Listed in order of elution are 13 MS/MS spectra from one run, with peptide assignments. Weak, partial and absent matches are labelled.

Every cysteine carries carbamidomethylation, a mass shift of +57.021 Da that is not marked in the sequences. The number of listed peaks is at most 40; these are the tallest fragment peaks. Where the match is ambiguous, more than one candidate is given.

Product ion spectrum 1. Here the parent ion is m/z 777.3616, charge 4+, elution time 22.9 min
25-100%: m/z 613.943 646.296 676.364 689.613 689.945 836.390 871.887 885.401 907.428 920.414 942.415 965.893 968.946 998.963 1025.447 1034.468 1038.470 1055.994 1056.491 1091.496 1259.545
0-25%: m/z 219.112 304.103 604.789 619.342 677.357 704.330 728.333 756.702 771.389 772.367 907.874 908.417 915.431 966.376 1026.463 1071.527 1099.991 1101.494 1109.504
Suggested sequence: MGTLQHSSSSERPGQGENLAMACGSGGLSAK isolated at M+1 (probable, 90%)
Peak identities: 619.342 -> y7; 676.364 -> y8; 728.333 -> b14^2; 836.390 -> y9; 885.401 -> b17^2; 907.428 -> y10; 942.415 -> b18^2; 998.963 -> b19^2; 1034.468 -> b20^2; 1038.470 -> y11; 1091.496 -> y12-18; 1099.991 -> b21^2; 1109.504 -> y12

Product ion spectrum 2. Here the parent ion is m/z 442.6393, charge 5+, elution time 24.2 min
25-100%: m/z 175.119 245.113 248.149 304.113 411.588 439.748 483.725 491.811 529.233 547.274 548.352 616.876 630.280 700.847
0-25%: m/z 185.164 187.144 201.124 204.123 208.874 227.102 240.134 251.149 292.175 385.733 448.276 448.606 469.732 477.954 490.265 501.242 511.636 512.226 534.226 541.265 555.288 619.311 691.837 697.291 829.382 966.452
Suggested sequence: GREGEM[Oxidation]TAQHIVLATGLRPR isolated at M+1 (probable, 85%)
Peak identities: 175.119 -> y1; 385.733 -> y7^2; 411.588 -> y11^3; 477.954 -> y13^3; 491.811 -> y9^2; 501.242 -> a5; 511.636 -> y14^3; 529.233 -> b5; 548.352 -> y10^2; 616.876 -> y11^2

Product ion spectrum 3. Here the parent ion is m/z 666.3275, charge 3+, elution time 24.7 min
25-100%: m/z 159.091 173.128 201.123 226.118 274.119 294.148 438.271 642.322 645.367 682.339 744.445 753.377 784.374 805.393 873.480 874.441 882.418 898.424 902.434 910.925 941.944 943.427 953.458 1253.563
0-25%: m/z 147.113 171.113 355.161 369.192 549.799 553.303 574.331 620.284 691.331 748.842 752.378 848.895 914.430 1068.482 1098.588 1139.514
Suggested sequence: ISWLDKNADAEAEDYKK isolated at M+1 (secure, 99%)
Peak identities: 147.113 -> y1; 159.091 -> W immonium; 173.128 -> a2; 201.123 -> b2; 274.119 -> int. SW; 369.192 -> b3-18; 438.271 -> y3; 553.303 -> y4; 682.339 -> y5; 691.331 -> y12^2; 748.842 -> y13^2; 753.377 -> y6; 805.393 -> y14^2; 882.418 -> y7; 898.424 -> y15^2; 941.944 -> y16^2; 953.458 -> y8; 1068.482 -> y9; 1139.514 -> y10; 1253.563 -> y11

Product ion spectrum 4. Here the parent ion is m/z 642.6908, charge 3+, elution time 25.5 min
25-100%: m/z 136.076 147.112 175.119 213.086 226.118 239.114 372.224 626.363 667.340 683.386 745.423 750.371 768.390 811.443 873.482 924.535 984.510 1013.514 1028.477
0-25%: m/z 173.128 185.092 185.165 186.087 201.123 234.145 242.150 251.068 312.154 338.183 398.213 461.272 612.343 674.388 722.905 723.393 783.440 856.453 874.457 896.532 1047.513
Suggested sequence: IRDLQGQLQQANVNISK isolated at M+1 (secure, 99%)
Peak identities: 147.112 -> y1; 234.145 -> y2; 461.272 -> y4; 626.363 -> b5; 674.388 -> y6; 683.386 -> b6; 745.423 -> y7; 811.443 -> b7; 856.453 -> y8-17; 873.482 -> y8; 896.532 -> a8; 924.535 -> b8; 984.510 -> y9-17

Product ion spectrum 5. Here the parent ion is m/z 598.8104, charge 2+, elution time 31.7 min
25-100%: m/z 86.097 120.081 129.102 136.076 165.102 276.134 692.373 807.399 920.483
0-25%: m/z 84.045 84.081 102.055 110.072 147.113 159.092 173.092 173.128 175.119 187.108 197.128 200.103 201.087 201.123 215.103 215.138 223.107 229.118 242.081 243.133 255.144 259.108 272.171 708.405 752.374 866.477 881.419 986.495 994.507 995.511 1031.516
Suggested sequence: FQIDGSYIPR isolated at M+1 (secure, 99%)
Peak identities: 84.045 -> Q-17 immonium; 86.097 -> L/I immonium; 120.081 -> F immonium; 136.076 -> Y immonium; 175.119 -> y1; 201.123 -> int. ID-28; 229.118 -> int. ID; 255.144 -> y2-17; 259.108 -> b2-17; 272.171 -> y2; 276.134 -> b2; 692.373 -> y6; 807.399 -> y7; 920.483 -> y8; 1031.516 -> y9-17

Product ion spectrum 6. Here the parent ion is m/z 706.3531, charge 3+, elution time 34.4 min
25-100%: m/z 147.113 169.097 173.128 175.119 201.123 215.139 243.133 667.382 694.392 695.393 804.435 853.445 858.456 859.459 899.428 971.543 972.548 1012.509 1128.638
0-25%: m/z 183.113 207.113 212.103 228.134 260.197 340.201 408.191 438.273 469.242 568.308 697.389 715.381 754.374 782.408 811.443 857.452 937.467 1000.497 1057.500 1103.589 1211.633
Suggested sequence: LEPNKEVFTGM[Oxidation]ADPFYIK isolated at M+2 (uncertain, 55%); else LEPN[Deamidated]KEVFTGM[Oxidation]ADPFYIK isolated at M+1 (outside chance, 35%)
Peak identities, assuming the first: 147.113 -> y1; 215.139 -> a2; 243.133 -> b2; 260.197 -> y2; 408.191 -> int. PFY; 469.242 -> int. EPNK; 568.308 -> int. PNKEV; 667.382 -> y5; 715.381 -> int. PNKEVF; 782.408 -> y6; 853.445 -> y7; 1057.500 -> y9

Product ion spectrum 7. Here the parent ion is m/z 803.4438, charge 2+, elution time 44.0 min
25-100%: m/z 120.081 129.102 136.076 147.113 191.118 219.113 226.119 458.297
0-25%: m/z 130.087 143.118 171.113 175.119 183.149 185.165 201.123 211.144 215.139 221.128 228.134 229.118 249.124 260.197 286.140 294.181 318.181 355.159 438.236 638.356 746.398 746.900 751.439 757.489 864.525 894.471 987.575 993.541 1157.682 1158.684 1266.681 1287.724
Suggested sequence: IPQECILLSIGSFK isolated at M+1 (secure, 99%)
Peak identities: 120.081 -> F immonium; 129.102 -> y1-18; 130.087 -> y1-17; 147.113 -> y1; 183.149 -> a2; 211.144 -> b2; 294.181 -> y2; 438.236 -> y4; 638.356 -> y6; 746.398 -> y13^2; 746.900 -> y13^2 M+1; 751.439 -> y7; 864.525 -> y8; 1266.681 -> y11

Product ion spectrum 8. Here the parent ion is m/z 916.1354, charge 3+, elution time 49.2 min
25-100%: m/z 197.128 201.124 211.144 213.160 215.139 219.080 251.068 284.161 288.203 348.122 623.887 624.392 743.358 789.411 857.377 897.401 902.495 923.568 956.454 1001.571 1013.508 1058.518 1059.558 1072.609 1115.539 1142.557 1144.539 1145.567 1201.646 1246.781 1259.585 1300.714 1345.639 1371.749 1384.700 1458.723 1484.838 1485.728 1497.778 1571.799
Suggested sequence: VLQEEDLFSILITEGKFEDAGTYK isolated at M+1 (probable, 90%)
Peak identities: 213.160 -> b2; 1058.518 -> y9; 1115.539 -> y10; 1345.639 -> y12; 1458.723 -> y13; 1571.799 -> y14

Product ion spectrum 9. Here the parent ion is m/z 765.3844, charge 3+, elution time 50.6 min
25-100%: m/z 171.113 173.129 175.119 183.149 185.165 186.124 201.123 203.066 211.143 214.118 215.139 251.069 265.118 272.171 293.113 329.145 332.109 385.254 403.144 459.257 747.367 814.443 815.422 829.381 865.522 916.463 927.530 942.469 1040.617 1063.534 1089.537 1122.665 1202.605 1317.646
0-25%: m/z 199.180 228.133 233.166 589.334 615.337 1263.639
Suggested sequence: IGFYVSSFQSIFTAEGVFHR isolated at M+2 (favoured, 75%); else IGFYVSSFQ[Deamidated]SIFTAEGVFHR isolated at M+1 (outside chance, 15%)
Peak identities, assuming the first: 171.113 -> b2; 175.119 -> y1; 615.337 -> y5; 815.422 -> y7; 916.463 -> y8; 1063.534 -> y9

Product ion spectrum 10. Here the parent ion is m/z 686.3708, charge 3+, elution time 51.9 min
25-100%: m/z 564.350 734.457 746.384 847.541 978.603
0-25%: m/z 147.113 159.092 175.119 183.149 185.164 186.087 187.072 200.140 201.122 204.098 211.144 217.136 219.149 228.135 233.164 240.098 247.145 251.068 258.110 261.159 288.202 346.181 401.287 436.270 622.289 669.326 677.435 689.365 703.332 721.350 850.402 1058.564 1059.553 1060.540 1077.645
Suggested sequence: VFSSGSGVEQVMLGLYIIR isolated at M+2 (secure, 98%)
Peak identities: 175.119 -> y1; 200.140 -> int. QV-28; 219.149 -> a2; 228.135 -> int. QV; 240.098 -> int. EQ-18; 247.145 -> b2; 258.110 -> int. EQ; 288.202 -> y2; 401.287 -> y3; 564.350 -> y4; 622.289 -> b7; 677.435 -> y5; 721.350 -> b8; 734.457 -> y6; 847.541 -> y7; 850.402 -> b9; 1077.645 -> y9

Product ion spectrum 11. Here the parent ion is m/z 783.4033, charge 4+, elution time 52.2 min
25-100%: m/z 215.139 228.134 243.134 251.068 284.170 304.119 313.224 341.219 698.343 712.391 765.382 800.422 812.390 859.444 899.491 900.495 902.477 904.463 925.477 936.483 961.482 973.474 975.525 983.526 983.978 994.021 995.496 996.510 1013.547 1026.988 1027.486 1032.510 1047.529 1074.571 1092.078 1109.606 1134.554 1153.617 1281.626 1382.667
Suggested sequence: IGGILESEM[Oxidation]PVDEAALHAAVIAINDAIDHK isolated at M+2 (probable, 90%)
Peak identities: 228.134 -> b3; 284.170 -> y2; 313.224 -> a4; 341.219 -> b4; 698.343 -> y6; 812.390 -> y7; 925.477 -> y8; 994.021 -> y19^2; 996.510 -> y9; 1092.078 -> y21^2; 1109.606 -> y10

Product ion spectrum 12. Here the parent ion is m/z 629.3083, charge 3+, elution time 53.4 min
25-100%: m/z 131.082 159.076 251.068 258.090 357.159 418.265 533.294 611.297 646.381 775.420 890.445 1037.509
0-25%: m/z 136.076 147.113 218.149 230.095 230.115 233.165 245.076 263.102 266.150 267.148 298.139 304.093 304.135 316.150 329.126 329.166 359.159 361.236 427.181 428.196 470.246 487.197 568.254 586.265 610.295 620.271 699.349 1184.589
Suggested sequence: DVLEELPDQFIEYM[Oxidation]K isolated at M+1 (outside chance, 25%)
Peak identities: 136.076 -> Y immonium; 147.113 -> y1; 568.254 -> b5-18; 586.265 -> b5; 699.349 -> b6

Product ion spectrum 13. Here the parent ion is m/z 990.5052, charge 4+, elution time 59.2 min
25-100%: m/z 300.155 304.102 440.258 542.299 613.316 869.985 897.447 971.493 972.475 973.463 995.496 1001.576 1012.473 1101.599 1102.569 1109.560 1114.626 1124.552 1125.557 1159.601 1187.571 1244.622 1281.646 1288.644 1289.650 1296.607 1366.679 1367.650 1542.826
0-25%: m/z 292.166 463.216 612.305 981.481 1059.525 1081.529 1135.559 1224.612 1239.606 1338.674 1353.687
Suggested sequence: DLAYKPGVVSALVTMYSHLGDISSAVGVLDDAVEHAQK isolated at M+3 (probable, 85%)
Peak identities: 292.166 -> int. YK; 300.155 -> b3; 463.216 -> b4; 542.299 -> b11-18^2; 612.305 -> y5; 897.447 -> y8; 1012.473 -> y9; 1101.599 -> b11; 1109.560 -> b21^2; 1124.552 -> y22^2; 1125.557 -> y10; 1224.612 -> y11; 1244.622 -> b24-17^2; 1281.646 -> y12; 1288.644 -> b25^2; 1366.679 -> b27^2

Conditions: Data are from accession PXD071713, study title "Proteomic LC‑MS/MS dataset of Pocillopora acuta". Source organism: Pocillopora acuta. The sample: material: whole larvae (pool of 10); time: stage 4 settler. The proteins had been digested by trypsin. Spectra were acquired by HCD fragmentation; the instrument was Q Exactive HF.